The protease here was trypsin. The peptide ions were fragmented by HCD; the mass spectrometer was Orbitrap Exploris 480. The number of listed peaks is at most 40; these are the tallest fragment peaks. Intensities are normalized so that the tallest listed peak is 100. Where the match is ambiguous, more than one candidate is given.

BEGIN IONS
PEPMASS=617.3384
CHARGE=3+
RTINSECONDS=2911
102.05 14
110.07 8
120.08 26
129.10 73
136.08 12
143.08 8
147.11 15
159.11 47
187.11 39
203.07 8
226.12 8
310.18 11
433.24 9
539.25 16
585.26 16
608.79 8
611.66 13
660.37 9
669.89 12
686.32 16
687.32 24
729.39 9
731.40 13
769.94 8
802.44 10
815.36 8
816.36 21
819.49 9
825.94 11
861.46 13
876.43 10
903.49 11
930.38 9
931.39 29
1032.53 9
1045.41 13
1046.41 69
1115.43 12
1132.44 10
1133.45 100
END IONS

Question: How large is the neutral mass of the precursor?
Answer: 1848.993 Da = 3 × (m/z − 1.00728).

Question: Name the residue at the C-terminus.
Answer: That is lysine (K).

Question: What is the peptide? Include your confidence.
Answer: {"KAIETFKETAANIGASAK": "almost certain"}

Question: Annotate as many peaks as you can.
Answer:
m/z 129.10: y1-H2O
m/z 120.08: immonium F
m/z 147.11: y1
m/z 102.05: immonium E
m/z 861.46: y17++
m/z 731.40: y8
m/z 611.66: precursor-NH3+++
m/z 825.94: y16++
m/z 903.49: y10
m/z 802.44: y9
m/z 1032.53: y11
m/z 729.39: b14-NH3++
m/z 433.24: y5
m/z 660.37: y7

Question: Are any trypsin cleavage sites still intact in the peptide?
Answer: 2: after K1 and K7.

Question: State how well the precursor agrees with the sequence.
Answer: The calculated m/z equals 617.3388; accordingly, the error equals -0.6 ppm.

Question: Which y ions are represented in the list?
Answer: y1, y5, y7, y8, y9, y10, y11, y16 and y17.